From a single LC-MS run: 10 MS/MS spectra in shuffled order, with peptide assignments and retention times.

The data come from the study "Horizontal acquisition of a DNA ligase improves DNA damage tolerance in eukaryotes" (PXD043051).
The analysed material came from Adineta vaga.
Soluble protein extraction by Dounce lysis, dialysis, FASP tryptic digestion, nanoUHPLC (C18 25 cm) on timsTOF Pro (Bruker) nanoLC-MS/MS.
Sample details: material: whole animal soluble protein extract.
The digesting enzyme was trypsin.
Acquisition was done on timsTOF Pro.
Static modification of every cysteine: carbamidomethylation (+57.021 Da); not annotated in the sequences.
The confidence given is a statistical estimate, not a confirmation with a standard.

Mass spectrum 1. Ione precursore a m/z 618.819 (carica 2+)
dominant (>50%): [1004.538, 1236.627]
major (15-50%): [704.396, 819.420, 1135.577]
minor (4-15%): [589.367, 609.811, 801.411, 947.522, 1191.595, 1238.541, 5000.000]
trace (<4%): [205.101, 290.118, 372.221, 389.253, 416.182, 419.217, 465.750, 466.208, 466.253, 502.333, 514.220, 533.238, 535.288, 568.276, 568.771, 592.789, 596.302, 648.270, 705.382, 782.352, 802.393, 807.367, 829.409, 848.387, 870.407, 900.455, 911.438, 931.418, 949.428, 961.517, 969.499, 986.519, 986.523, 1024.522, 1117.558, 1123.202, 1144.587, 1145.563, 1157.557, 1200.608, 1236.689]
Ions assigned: 389.253 = y3, 502.333 = y4, 589.367 = y5, 704.396 = y6, 819.420 = y7, 947.522 = y8, 1004.538 = y9, 1135.577 = y10, 290.118 = b3, 533.238 = b5, 648.270 = b6, 848.387 = b8, 949.428 = b9, 372.221 = y3-NH3, 801.411 = y7-H2O, 802.393 = y7-NH3, 465.750 = y8-NH3²⁺, 986.523 = y9-H2O, 1117.558 = y10-H2O, 416.182 = b8-NH3²⁺, 931.418 = b9-H2O, 466.208 = b9-H2O²⁺, 205.101 = a2, 609.811 = precursor-H2O²⁺, 1236.627 = precursor
Proposed peptides:
1. TMGKDDSLTIR (99%)
RT: 21.9 min

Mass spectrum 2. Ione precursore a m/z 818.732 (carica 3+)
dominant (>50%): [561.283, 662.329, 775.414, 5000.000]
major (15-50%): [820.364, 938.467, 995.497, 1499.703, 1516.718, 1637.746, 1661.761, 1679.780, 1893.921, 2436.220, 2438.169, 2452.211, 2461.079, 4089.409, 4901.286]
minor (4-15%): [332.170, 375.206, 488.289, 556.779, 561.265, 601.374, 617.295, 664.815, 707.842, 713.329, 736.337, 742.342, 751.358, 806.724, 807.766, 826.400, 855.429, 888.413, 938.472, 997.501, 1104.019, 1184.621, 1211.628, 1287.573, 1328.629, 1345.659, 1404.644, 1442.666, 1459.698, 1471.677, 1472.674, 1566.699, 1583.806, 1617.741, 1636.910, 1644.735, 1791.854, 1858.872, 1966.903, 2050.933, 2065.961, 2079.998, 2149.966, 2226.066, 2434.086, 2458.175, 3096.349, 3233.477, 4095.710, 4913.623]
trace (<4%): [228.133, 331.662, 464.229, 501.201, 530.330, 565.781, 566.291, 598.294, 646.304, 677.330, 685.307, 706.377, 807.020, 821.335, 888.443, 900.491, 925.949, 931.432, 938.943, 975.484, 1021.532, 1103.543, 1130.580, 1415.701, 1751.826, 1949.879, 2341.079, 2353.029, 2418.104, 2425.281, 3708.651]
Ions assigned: 464.229 = y4, 561.283 = y5, 662.329 = y6, 331.662 = y6²⁺, 775.414 = y7, 938.472 = y8, 995.497 = y9, 1966.903 = y17, 2079.998 = y18, 2341.079 = y20, 228.133 = b2, 375.206 = b3, 488.289 = b4, 601.374 = b5, 1103.543 = b9, 1345.659 = b11, 1459.698 = b12, 1516.718 = b13, 1679.780 = b14, 1893.921 = b16, 1949.879 = y17-NH3, 1328.629 = b11-NH3, 664.815 = b11-NH3²⁺, 1442.666 = b12-NH3, 1499.703 = b13-NH3, 1661.761 = b14-H2O, 888.413 = b15-NH3²⁺, 938.467 = b16-H2O²⁺, 938.943 = b16-NH3²⁺
Proposed peptides:
1. LNFLLDHYSQNNGYITPTMGR (99%)
RT: 70.4 min

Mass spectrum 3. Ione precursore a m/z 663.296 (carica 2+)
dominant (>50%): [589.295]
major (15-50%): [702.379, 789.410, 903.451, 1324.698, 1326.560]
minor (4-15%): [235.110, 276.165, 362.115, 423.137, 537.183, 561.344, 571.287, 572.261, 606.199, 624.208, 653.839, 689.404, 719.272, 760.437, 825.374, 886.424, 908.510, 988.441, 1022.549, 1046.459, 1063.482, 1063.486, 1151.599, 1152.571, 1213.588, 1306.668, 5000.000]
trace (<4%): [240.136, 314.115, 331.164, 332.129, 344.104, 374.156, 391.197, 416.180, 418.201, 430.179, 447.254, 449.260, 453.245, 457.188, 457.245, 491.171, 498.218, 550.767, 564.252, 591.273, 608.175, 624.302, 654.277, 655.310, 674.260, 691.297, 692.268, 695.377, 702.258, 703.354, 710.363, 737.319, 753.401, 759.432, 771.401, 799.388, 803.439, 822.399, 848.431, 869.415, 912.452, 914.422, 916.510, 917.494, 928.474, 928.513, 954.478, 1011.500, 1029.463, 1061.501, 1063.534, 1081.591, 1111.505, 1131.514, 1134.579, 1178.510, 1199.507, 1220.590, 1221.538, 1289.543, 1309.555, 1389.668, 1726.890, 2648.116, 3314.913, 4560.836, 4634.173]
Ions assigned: 276.165 = y2, 391.197 = y3, 589.295 = y5, 702.379 = y6, 789.410 = y7, 903.451 = y8, 1063.486 = y9, 423.137 = b3, 537.183 = b4, 624.208 = b5, 571.287 = y5-H2O, 572.261 = y5-NH3, 771.401 = y7-H2O, 886.424 = y8-NH3, 1046.459 = y9-NH3, 606.199 = b5-H2O, 719.272 = b6-H2O, 235.110 = a2, 654.277 = precursor-H2O²⁺, 344.104 = int. CNS-H2O, 362.115 = int. CNS
Proposed peptides:
1. DFCNSLPTDTR (99%)
RT: 40.7 min

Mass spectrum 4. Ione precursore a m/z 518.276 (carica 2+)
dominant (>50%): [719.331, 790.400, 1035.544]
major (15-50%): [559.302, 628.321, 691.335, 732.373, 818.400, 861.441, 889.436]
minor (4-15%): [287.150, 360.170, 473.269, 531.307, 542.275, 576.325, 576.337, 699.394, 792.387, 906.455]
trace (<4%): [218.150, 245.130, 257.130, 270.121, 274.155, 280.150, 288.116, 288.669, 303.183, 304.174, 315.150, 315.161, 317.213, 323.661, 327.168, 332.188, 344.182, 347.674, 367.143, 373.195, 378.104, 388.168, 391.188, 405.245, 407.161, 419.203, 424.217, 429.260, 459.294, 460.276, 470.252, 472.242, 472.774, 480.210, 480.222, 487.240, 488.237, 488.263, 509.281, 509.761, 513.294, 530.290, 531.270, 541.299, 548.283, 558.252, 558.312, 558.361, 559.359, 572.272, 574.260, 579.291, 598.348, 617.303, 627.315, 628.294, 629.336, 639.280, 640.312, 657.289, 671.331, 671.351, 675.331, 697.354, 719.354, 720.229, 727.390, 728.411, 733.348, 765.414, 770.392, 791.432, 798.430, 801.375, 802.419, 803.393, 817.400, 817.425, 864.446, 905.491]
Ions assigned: 218.150 = y2, 548.283 = y5, 732.373 = y7, 304.174 = b2, 488.263 = b4, 559.302 = b5, 280.150 = b5²⁺, 719.331 = b6, 360.170 = b6²⁺, 818.400 = b7, 889.436 = b8, 617.303 = y6-H2O, 287.150 = b2-NH3, 470.252 = b4-H2O, 542.275 = b5-NH3, 801.375 = b7-NH3, 531.307 = a5, 691.335 = a6, 790.400 = a7, 861.441 = a8, 509.761 = precursor-NH3²⁺, 1035.544 = precursor
Proposed peptides:
1. FRPSACVAK (98%)
RT: 10.1 min

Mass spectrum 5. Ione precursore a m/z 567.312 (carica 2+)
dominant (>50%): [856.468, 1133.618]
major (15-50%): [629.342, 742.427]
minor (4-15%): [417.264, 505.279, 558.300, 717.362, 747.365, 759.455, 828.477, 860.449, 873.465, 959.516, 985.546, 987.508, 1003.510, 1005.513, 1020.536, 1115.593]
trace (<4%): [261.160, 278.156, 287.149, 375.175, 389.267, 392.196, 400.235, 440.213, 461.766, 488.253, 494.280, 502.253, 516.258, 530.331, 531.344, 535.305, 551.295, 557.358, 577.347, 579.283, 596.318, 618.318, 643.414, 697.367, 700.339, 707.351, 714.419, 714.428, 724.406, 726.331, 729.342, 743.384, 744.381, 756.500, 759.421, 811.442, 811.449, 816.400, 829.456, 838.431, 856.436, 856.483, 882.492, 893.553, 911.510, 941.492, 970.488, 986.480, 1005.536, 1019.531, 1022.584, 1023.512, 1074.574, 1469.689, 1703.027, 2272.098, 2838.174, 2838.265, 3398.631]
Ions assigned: 278.156 = y2, 392.196 = y3, 505.279 = y4, 717.362 = y6, 873.465 = y7, 1020.536 = y8, 261.160 = b2, 417.264 = b3, 629.342 = b5, 742.427 = b6, 856.468 = b7, 987.508 = b8, 375.175 = y3-NH3, 488.253 = y4-NH3, 700.339 = y6-NH3, 856.436 = y7-NH3, 1003.510 = y8-NH3, 502.253 = y8-NH3²⁺, 400.235 = b3-NH3, 724.406 = b6-H2O, 970.488 = b8-NH3, 389.267 = a3, 714.428 = a6, 828.477 = a7, 959.516 = a8, 558.300 = precursor-H2O²⁺, 1133.618 = precursor, 440.213 = int. PDLN, 516.258 = int. FRPD
Proposed peptides:
1. LFRPDLNMK (99%)
RT: 37.6 min

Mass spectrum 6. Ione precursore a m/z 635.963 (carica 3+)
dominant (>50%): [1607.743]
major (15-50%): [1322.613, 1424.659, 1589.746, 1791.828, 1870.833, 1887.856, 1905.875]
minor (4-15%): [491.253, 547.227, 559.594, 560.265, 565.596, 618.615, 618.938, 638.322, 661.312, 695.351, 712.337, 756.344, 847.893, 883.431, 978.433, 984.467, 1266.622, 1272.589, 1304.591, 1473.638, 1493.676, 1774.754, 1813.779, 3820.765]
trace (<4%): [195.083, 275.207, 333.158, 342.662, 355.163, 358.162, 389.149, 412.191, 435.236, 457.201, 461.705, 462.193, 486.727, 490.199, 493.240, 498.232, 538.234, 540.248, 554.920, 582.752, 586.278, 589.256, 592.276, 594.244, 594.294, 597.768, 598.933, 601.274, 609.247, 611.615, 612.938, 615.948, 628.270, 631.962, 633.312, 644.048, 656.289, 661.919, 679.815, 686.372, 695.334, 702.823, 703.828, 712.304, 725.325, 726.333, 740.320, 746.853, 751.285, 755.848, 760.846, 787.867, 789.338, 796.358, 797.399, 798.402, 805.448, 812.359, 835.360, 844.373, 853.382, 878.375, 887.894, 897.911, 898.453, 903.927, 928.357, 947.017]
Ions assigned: 491.253 = y5, 638.322 = y6, 695.351 = y7, 883.431 = y9, 984.467 = y10, 1322.613 = y14, 712.337 = y15²⁺, 755.848 = y16²⁺, 1607.743 = y17, 847.893 = y18²⁺, 565.596 = y18³⁺, 1791.828 = y19, 461.705 = b10²⁺, 1304.591 = y14-H2O, 703.828 = y15-NH3²⁺, 1493.676 = y16-NH3, 746.853 = y16-H2O²⁺, 1589.746 = y17-H2O, 887.894 = y19-NH3²⁺, 547.227 = b12-NH3²⁺, 1905.875 = precursor
Proposed peptides:
1. NPSPSTGGSHTSTGFGGTTR (99%)
RT: 13.7 min

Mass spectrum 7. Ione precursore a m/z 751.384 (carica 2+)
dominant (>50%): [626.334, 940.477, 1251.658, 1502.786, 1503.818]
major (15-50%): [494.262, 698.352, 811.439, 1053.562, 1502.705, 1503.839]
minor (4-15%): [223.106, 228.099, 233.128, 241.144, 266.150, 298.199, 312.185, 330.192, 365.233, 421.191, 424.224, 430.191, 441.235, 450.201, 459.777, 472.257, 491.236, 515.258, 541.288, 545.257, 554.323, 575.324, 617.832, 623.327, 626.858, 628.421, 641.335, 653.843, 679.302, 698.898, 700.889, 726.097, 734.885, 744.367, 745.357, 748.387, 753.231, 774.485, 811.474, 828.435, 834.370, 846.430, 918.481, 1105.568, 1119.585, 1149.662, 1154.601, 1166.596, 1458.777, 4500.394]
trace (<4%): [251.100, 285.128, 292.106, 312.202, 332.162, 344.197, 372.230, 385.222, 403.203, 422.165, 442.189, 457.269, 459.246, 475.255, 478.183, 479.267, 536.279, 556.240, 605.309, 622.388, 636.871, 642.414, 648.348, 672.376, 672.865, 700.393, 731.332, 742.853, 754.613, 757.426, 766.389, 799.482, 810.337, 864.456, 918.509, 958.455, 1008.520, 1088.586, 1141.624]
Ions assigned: 494.262 = y4, 641.335 = y5, 698.352 = y6, 811.439 = y7, 940.477 = y8, 1053.562 = y9, 1154.601 = y10, 1251.658 = y11, 626.334 = y11²⁺, 251.100 = b2, 1008.520 = b9, 1105.568 = b10, 623.327 = y5-H2O, 617.832 = y11-NH3²⁺, 223.106 = a2, 332.162 = int. FPS, 441.235 = int. PTIE, 457.269 = int. TIEL, 475.255 = int. YPTI, 554.323 = int. PTIEL
Proposed peptides:
1. SYPTIELGFPSYK (99%)
RT: 71.5 min

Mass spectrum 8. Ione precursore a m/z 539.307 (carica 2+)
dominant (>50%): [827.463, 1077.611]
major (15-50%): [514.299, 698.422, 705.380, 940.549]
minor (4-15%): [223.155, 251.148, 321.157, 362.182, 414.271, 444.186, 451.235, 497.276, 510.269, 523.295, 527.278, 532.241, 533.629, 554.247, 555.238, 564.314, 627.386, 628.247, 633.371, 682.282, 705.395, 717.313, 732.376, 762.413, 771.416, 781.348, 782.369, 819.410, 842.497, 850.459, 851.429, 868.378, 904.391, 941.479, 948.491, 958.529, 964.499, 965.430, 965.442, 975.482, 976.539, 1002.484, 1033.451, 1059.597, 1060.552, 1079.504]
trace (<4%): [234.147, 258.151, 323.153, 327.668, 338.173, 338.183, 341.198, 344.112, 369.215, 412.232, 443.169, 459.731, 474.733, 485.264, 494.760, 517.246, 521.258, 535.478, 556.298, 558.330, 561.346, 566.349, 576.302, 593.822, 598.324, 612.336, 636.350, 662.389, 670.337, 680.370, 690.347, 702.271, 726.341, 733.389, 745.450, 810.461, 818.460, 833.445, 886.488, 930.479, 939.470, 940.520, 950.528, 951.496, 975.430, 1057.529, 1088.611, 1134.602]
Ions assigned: 514.299 = y4, 627.386 = y5, 698.422 = y6, 827.463 = y7, 940.549 = y8, 251.148 = b2, 451.235 = b4, 564.314 = b5, 497.276 = y4-NH3, 341.198 = y6-NH3²⁺, 362.182 = b3-H2O, 223.155 = a2, 1077.611 = precursor
Proposed peptides:
1. HIEALPLER (99%)
Probable second peptide in the scan: KWGFGPVASK, charge 2, m/z 538.80; its peaks: 234.147 = y2, 558.330 = y6, 705.395 = y7, 762.413 = y8, 930.479 = b9, 948.491 = y9
RT: 31.4 min

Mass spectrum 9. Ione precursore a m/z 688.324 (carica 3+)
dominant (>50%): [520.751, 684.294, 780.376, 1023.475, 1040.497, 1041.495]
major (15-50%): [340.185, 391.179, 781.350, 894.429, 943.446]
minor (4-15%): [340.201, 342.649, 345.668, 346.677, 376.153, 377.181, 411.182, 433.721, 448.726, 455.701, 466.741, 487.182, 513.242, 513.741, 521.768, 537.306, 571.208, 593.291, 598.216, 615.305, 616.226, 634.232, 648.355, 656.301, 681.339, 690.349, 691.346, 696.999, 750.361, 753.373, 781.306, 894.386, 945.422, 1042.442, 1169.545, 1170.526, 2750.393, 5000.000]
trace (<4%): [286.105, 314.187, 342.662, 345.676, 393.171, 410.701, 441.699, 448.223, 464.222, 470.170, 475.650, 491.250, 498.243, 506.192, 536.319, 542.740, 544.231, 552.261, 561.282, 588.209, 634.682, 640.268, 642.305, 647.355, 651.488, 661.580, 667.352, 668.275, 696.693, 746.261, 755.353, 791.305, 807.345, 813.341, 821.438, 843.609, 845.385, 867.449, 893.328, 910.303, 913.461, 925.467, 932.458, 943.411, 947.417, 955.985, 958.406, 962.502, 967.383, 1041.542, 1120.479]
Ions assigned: 780.376 = y6, 943.446 = y7, 1040.497 = y8, 520.751 = y8²⁺, 1169.545 = y9, 690.349 = y11²⁺, 411.182 = b3, 571.208 = b4, 286.105 = b4²⁺, 684.294 = b5, 342.649 = b5²⁺, 781.350 = b6, 391.179 = b6²⁺, 894.429 = b7, 1023.475 = b8, 642.305 = b10²⁺, 681.339 = y11-H2O²⁺, 393.171 = b3-H2O, 656.301 = a5, 340.185 = int. PIE, 376.153 = int. PYD, 634.232 = int. PYDEE, 781.306 = int. PYDEEF, 1041.495 = y8 iso1
Proposed peptides:
1. CIHCIPIEPYDEEFLK (99%)
RT: 67.3 min

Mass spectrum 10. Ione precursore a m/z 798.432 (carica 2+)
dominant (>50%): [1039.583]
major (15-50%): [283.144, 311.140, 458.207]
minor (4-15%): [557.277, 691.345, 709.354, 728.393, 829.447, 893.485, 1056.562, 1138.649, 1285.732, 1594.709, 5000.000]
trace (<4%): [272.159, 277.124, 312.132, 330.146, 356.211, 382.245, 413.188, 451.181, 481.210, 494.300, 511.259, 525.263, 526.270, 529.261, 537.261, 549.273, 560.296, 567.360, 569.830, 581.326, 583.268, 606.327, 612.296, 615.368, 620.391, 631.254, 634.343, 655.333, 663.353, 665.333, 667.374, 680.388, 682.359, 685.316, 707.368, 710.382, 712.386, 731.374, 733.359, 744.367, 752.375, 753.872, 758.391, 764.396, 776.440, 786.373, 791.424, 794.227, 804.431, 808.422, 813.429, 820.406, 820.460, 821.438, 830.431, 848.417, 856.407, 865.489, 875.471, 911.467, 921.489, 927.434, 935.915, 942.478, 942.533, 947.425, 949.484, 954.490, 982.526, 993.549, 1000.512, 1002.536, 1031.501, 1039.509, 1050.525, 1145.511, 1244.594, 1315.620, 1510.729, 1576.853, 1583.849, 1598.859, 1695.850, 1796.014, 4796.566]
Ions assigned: 494.300 = y4, 581.326 = y5, 728.393 = y6, 829.447 = y7, 942.533 = y8, 1039.583 = y9, 1138.649 = y10, 569.830 = y10²⁺, 1285.732 = y11, 311.140 = b2, 458.207 = b3, 557.277 = b4, 710.382 = y6-H2O, 283.144 = a2, 511.259 = int. FSYL, 709.354 = int. PLTFSY
Proposed peptides:
1. FYFVPLTFSYLAK (99%)
RT: 93.8 min